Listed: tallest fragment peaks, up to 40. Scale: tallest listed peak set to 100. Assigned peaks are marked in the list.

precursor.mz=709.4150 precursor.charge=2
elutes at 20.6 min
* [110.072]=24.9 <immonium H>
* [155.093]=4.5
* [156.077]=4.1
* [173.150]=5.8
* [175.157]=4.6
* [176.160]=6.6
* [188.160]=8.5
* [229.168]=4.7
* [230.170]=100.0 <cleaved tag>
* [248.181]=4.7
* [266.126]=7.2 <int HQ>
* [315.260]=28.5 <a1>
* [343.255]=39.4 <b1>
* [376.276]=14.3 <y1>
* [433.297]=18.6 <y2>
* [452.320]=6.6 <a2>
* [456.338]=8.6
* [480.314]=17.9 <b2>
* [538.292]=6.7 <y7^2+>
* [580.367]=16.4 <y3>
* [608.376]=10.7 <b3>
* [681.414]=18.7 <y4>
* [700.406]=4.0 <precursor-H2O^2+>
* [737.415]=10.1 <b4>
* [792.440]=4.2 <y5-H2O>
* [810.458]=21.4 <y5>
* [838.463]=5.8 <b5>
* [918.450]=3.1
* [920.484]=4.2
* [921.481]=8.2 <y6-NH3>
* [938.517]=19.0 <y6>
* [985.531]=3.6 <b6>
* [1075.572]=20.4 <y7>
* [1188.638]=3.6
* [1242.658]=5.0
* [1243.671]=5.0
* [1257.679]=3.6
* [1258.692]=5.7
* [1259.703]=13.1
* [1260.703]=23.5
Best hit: [TMT6plex]-IHQETFGK[TMT6plex]
Confidence: 0.99
Close rivals: none found
Bond coverage: 7 of 7
Neutral mass: 1416.815 Da
Order taken from the database: none

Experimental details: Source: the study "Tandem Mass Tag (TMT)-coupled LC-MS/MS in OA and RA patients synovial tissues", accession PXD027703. Species of origin: Homo sapiens. Digestion of the proteins employed trypsin. The fragmentation method was HCD, and the measurements were made on Q Exactive.